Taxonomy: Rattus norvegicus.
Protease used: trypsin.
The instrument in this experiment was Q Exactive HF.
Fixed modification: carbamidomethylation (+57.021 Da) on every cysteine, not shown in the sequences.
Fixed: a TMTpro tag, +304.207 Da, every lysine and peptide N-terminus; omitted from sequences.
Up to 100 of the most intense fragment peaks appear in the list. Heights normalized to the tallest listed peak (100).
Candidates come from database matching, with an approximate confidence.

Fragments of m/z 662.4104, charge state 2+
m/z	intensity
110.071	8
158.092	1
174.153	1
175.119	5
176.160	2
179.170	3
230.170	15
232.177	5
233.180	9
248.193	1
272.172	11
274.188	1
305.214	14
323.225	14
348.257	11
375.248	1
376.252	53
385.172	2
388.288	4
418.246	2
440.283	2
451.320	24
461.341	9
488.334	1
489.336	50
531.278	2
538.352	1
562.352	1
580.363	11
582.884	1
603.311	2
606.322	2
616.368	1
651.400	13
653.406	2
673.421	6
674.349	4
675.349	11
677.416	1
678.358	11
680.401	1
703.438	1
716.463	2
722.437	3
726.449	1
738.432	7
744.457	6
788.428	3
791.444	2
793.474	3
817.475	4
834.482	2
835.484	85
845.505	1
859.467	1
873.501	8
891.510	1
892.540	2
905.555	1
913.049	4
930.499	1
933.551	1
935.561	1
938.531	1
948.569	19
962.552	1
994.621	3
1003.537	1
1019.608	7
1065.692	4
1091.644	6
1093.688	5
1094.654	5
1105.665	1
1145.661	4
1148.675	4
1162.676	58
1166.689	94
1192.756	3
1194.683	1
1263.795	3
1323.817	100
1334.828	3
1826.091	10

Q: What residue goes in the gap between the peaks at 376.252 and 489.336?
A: The observed gap, 113.084, agrees with the residue mass of leucine or isoleucine (L/I), 113.084.

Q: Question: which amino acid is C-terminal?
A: Lysine [K].

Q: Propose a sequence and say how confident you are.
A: ALPSAEK (0.99)

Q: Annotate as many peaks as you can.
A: 451.32: y1, 580.36: y2, 651.40: y3, 738.43: y4, 835.48: y5, 418.25: y5(2+), 948.57: y6, 376.25: b1, 489.34: b2, 673.42: b4, 744.46: b5, 873.50: b6, 562.35: y2-18, 817.48: y5-18, 726.45: b5-18, 348.26: a1, 461.34: a2, 716.46: a5, 845.51: a6, 653.41: precursor-18(2+), 1323.82: precursor, 385.17: internal PSAE, 305.21: tag ion

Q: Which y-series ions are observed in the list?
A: y1, y2, y3, y4, y5 and y6.

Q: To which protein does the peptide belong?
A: Synaptic vesicle glycoprotein 2B (Sv2b, Q63564), residues 132 to 138.

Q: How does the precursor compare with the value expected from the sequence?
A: Theoretical m/z 662.4100; mass error +0.6 ppm.

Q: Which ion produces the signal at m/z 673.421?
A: What appears at m/z 673.421 is b4, namely the first 4 residues (ALPS), charge 1+.